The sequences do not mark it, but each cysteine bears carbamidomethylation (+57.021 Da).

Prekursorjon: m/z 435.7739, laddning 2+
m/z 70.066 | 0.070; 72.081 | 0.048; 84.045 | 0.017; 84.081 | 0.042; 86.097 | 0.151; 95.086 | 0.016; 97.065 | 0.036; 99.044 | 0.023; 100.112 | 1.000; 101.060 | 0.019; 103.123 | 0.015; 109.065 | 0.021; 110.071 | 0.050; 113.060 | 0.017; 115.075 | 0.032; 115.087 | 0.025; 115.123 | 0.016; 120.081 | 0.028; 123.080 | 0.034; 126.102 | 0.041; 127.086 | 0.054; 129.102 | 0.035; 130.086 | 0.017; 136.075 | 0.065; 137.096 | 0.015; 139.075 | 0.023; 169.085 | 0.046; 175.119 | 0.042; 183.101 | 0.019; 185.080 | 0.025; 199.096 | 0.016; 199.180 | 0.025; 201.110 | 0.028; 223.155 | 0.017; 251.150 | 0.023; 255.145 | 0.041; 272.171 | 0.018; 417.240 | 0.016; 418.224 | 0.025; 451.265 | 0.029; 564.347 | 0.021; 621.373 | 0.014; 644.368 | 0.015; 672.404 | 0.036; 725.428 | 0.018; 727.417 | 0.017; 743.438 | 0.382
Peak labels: {"175.12": "y1 +R", "417.24": "y3 +LE", "644.37": "y5 +QV", "199.18": "a2", "72.08": "immonium V", "84.05": "immonium E-H2O", "86.10": "immonium L/I"}
Candidate sequences:
1) ILQVLER (fair, 80%)
2) something else (speculative, 20%)
Precursor neutral mass: 869.533 Da

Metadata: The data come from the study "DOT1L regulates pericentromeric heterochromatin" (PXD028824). Source species: Mus musculus. Sample conditions: material: embryonic stem cells. Digestion protease: trypsin. Data acquired on Q Exactive Plus.